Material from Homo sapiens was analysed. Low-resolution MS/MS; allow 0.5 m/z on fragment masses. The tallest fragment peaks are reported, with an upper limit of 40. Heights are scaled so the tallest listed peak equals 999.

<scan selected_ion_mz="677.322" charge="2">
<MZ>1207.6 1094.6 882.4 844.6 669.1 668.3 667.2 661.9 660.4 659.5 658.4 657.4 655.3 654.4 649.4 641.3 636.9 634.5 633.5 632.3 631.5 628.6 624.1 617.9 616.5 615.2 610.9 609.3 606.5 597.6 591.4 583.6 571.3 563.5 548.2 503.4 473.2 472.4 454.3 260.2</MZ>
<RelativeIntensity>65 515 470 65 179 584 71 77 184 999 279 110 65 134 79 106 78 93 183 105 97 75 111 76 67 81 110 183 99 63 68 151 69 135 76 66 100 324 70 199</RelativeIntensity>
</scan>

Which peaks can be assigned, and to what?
[(260.2, "y2"), (472.4, "y4"), (609.3, "y5"), (503.4, "b4"), (632.3, "b5"), (882.4, "b7"), (1094.6, "b9"), (1207.6, "b10"), (454.3, "y4-H2O"), (591.4, "y5-H2O"), (615.2, "b5-NH3"), (668.3, "precursor-H2O²⁺"), (473.2, "y4 M+1")]

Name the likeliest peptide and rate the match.
1. (-17.03)-QFEDELHPDLK | 99%

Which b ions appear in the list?
b4, b5, b7, b9 and b10.

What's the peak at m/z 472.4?
The peak at m/z 472.4 is the ion y4, which here means the last 4 residues (PDLK), charge 1+.

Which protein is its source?
Peptidyl-prolyl cis-trans isomerase-like 1 (PPIL1, Q9Y3C6), residues 81 to 91.